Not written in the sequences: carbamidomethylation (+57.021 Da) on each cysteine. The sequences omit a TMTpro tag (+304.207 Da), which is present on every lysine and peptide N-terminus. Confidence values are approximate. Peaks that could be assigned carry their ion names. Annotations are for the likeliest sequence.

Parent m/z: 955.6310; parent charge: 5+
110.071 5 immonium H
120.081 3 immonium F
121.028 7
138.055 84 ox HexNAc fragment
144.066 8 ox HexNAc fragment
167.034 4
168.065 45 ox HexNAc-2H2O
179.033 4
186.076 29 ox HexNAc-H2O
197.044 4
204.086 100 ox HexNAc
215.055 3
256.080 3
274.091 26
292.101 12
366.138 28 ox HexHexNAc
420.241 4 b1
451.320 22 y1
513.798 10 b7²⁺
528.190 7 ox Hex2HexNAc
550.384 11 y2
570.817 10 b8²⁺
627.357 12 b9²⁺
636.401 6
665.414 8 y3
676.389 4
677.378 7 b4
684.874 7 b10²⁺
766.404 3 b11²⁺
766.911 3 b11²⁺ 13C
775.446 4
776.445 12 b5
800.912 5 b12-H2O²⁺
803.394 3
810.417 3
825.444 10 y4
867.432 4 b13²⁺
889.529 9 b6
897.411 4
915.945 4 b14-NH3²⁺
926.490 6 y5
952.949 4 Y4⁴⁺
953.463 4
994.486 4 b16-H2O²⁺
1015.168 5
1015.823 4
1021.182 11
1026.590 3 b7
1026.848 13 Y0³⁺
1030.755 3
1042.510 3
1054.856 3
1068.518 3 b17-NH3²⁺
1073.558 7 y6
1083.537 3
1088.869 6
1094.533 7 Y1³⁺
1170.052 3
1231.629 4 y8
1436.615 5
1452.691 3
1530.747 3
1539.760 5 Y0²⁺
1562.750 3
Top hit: DGSIVIHNLDYSDNGTFTCDVK with an N-glycan of about 1696 Da, composition not settled (confidence 0.90)
Observed mass: 4773.119 Da

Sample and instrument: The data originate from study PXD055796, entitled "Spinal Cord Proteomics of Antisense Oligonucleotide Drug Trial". In terms of species, the sample is from Homo sapiens. Recorded for this sample: run type: fraction series; material: spinal cord tissue; extract: high-pH reversed-phase peptide fraction; fraction: 60. Enzymatic digestion was performed using trypsin. Spectra from Orbitrap Astral, fragmentation method HCD.